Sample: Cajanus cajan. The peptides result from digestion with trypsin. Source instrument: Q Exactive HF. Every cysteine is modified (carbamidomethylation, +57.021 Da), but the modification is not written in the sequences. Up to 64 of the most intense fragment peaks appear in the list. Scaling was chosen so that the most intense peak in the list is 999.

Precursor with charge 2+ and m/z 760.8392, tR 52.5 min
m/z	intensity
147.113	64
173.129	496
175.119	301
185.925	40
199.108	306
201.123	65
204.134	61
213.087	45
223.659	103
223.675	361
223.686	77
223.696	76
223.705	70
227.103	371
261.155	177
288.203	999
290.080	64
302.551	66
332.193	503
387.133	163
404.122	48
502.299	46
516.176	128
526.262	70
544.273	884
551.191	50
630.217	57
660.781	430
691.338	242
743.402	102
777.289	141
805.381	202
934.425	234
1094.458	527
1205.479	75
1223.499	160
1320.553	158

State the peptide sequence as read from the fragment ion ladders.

The precursor is at m/z 760.8392, its charge is 2+, and its neutral mass is 1519.664 Da.

y ladder, read from the C-terminal end, beginning with water plus a proton (19.018):
y1 147.113: +128.095 = K
y2 204.134: +57.021 = G
y3 261.155: +57.021 = G
y4 332.193: +71.038 = A
y6 544.273: +212.080 = a gap, perhaps D + P
y7 691.338: +147.065 = F
y8 805.381: +114.043 = N
y9 934.425: +129.044 = E
y10 1094.458: +160.033 = C(+57.02)
y11 1223.499: +129.041 = E
y12 1320.553: +97.054 = P
Interval from the last y ion to the full peptide (MH+): 200.12 = a gap, perhaps L/I + S, or T + V

Reading, N- to C-terminus: [200.12]PECENF[212.080]AGGK (unresolved stretches are given as masses).

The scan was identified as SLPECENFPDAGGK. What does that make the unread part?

SL weighs 200.116, for the gap of 200.12.
PD weighs 212.080, for the gap of 212.080.
Peptide mass: 1519.661 Da (calculated).

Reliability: 0.99
Peak assignments: y1 147.113 | y2 204.134 | y3 261.155 | y4 332.193 | y6 544.273 | y7 691.338 | y8 805.381 | y9 934.425 | y10 1094.458 | y11 1223.499 | y12 1320.553 | y12++ 660.781 | b2 201.123 | y6-H2O 526.262 | y11-H2O 1205.479 | a2 173.129 | internal PE-CO 199.108 | internal PD 213.087 | internal PE 227.103 | internal EC 290.080 | internal PEC 387.133 | internal CEN 404.122 | internal PECE 516.176 | internal CENF 551.191 | internal PECEN 630.217 | internal PECENF 777.289